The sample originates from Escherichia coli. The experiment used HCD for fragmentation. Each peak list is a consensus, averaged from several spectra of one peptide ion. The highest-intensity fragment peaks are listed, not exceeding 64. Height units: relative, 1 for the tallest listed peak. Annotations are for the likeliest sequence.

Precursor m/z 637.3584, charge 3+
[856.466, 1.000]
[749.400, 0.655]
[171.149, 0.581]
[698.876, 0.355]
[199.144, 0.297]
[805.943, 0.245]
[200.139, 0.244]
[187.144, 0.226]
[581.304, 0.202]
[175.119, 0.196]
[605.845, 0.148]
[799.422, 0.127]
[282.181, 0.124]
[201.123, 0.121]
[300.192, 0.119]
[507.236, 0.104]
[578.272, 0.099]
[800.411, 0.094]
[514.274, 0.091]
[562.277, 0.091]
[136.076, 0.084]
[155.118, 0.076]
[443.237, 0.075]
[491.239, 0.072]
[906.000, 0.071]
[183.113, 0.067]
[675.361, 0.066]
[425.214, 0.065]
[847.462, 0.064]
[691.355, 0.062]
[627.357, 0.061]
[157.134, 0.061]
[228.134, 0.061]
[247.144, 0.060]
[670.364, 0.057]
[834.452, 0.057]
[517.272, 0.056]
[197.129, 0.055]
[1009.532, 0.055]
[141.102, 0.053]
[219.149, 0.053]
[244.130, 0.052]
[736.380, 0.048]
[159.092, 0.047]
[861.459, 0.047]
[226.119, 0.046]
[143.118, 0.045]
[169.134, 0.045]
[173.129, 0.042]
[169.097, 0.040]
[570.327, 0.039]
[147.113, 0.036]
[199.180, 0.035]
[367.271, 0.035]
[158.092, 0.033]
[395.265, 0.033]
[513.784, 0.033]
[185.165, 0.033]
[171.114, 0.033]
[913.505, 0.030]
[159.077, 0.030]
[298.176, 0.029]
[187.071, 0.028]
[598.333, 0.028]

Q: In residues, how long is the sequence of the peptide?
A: 18 residues in total.

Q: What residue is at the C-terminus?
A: R = arginine.

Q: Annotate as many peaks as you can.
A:
175.119 → y1
799.422 → y7
513.784 → y9++
570.327 → y10++
605.845 → y11++
670.364 → y12++
698.876 → y13++
749.400 → y14++
805.943 → y15++
856.466 → y16++
906.000 → y17++
199.144 → b2
300.192 → b3
158.092 → y1-NH3
514.274 → y4-NH3
1009.532 → y9-NH3
847.462 → y16-H2O++
282.181 → b3-H2O
395.265 → b4-H2O
171.149 → a2
159.077 → internal-TG
173.129 → internal-VT-CO
183.113 → internal-VT-H2O
187.071 → internal-GE
201.123 → internal-VT
159.092 → Imm-W

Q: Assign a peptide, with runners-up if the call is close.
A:
1. VVTLTGEAIARPGNVWAR: 0.99

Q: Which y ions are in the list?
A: y1, y7, y9, y10, y11, y12, y13, y14, y15, y16 and y17.